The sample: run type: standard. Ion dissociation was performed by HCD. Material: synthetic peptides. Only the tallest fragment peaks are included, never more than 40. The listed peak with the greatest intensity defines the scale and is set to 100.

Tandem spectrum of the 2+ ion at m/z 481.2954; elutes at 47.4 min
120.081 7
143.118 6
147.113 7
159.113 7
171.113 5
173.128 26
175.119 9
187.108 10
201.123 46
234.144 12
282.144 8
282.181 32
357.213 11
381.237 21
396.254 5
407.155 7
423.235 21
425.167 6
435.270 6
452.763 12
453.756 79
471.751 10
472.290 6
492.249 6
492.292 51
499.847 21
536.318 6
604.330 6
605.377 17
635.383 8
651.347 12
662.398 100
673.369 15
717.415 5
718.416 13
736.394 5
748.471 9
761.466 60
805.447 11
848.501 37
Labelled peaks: 175.119: y1 | 435.270: y3 | 492.292: y4 | 605.377: y5 | 662.398: y6 | 761.466: y7 | 381.237: y7²⁺ | 848.501: y8 | 201.123: b2 | 357.213: b4 | 282.181: b3-H2O | 173.128: a2 | 472.290: p-H2O²⁺ | 143.118: int GL-CO | 159.113: int SV-CO | 171.113: int GL | 187.108: int SV | 120.081: imm(F)
Best candidate: LSVGLGFLR
P(correct): 0.99
Modifications: none
Elemental formula: C45H76N12O11
Bonds covered: 7 of 8
Neutral mass: 960.576 Da